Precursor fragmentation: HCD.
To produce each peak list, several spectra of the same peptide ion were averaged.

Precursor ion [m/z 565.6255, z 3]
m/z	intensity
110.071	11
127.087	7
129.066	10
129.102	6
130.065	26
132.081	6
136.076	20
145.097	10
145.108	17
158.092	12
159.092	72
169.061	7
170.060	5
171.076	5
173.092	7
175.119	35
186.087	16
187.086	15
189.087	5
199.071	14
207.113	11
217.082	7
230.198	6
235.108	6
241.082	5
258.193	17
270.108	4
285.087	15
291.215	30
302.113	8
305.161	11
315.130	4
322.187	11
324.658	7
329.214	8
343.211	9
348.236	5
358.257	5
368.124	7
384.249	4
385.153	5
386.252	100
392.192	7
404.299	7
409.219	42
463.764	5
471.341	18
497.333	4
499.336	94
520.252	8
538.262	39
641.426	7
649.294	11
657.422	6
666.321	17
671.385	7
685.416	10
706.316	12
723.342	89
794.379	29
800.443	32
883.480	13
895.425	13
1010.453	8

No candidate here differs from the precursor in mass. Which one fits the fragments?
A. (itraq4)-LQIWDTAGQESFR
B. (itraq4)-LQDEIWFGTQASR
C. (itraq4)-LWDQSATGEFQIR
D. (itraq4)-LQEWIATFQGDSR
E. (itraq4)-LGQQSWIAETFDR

A, that is, (itraq4)-LQIWDTAGQESFR.

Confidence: 99%
Peak labels: 386.252 is b2 | 499.336 is b3 | 723.342 is y6 | 159.092 is Imm-W | 409.219 is y3 | 538.262 is y4 | 175.119 is y1 | 800.443 is b5 | 794.379 is y7 | 471.341 is a3 | 258.193 is b1 | 145.108 is whole tag | 666.321 is y5 | 186.087 is int(GQ) | 199.071 is int(DT-H2O) | 883.480 is b6-H2O | 895.425 is y8 | 158.092 is y1-NH3 | 706.316 is y6-NH3 | 305.161 is y2-NH3 | 649.294 is y5-NH3 | 322.187 is y2 | 207.113 is int(SF-CO) | 145.097 is int(TA-CO) | 685.416 is b4 | 129.066 is int(AG) | 1010.453 is y9 | 302.113 is int(WD) | 520.252 is y4-H2O | 173.092 is int(TA) | 217.082 is int(DT) | 324.658 is y5-H2O++ | 392.192 is y3-NH3 | 230.198 is a1 | 235.108 is int(SF) | 657.422 is a4 | 189.087 is int(DT-CO) | 358.257 is a2 | 315.130 is int(GQE)